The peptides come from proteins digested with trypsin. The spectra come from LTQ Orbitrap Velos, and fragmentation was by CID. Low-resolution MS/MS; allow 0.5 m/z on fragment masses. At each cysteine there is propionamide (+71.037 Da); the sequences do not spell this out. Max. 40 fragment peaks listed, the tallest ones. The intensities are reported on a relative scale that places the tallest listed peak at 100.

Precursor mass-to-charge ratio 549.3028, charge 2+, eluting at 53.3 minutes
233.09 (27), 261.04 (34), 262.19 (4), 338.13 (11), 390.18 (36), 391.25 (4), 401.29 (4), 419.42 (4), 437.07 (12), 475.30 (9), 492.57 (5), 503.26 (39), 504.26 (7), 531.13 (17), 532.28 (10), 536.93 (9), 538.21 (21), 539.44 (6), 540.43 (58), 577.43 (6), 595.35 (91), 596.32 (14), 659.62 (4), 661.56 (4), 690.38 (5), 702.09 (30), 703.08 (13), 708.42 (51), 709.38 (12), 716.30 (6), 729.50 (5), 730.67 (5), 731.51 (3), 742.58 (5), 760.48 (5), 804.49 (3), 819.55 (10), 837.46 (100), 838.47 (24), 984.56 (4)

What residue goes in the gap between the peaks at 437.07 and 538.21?
The spacing comes out at 101.14. That corresponds to threonine (T), residue mass 101.05.

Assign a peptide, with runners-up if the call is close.
#1 LFELGTVYR 99%

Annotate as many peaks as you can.
233.09 = a2, 261.04 = b2, 338.13 = y2, 390.18 = b3, 391.25 = b3 M+1, 419.42 = y7++, 437.07 = y3, 475.30 = a4, 503.26 = b4, 504.26 = b4 M+1, 538.21 = y4, 540.43 = prec-H2O++, 577.43 = y5-H2O, 595.35 = y5, 596.32 = y5 M+1, 690.38 = y6-H2O, 708.42 = y6, 709.38 = y6 M+1, 760.48 = b7, 837.46 = y7, 838.47 = y7 M+1, 984.56 = y8

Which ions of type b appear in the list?
b2, b3, b4 and b7.

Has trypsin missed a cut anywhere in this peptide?
None.

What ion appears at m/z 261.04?
For m/z 261.04, the assignment is b2: the first 2 residues (LF), charge 1+.

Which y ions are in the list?
y2, y3, y4, y5, y6, y7 and y8.